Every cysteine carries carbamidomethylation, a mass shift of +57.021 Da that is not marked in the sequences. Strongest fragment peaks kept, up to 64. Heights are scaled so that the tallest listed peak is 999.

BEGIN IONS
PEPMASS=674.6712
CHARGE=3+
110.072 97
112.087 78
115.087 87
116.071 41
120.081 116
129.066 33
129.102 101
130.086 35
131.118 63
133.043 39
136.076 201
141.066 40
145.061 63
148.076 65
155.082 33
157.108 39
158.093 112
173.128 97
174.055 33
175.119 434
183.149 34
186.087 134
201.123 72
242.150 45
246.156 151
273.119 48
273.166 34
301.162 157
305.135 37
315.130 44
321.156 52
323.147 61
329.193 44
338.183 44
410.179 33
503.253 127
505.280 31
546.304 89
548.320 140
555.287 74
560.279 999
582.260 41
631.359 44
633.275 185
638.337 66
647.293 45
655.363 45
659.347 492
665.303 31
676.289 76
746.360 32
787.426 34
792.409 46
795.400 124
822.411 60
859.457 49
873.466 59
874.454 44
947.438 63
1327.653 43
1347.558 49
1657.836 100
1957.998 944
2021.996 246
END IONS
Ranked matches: {"SGRPTRPGFEGGQM[+15.9949]PLYR": "90%"}
Molecular formula: C87H136N28O26S; Precursor error: +0.8 ppm; Matched intensity: 27%; Bonds covered: 7 of 17; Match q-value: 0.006; Species: Synechococcus elongatus; Order taken from the database: S1-G2, P4-R6, P7-Q13, P15-L16
Peak labels: y1+ = 175.119, y2+ = 338.183, y4+ = 548.320, b2+ = 145.061, b3+ = 301.162, b6+ = 655.363, b13+ = 1327.653, y1-H2O+ = 157.108, y1-NH3+ = 158.093, y2-NH3+ = 321.156, y5-CH4SO+ = 631.359, b6-NH3+ = 638.337, b8-NH3+ = 792.409, a3+ = 273.166, prec+ = 2021.996, imm R-NH3 = 112.087, imm F = 120.081, imm Y = 136.076

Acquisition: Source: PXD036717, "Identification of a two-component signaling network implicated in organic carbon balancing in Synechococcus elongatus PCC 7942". Origin (species): Synechococcus elongatus PCC 7942 = FACHB-805. Experimental condition: strain: PCC 7942; material: cells; genotype: sucrose export strain (CscB-SPS); extract: streptavidin-enriched biotinylated proteins; comparison: RpaA-APEX2 bait versus parent strain without fusion. Proteolytic enzyme: trypsin. Which instrument? Q Exactive. These are deconvoluted peaks, so an ion of higher charge, the precursor included, can appear at its 1+ m/z.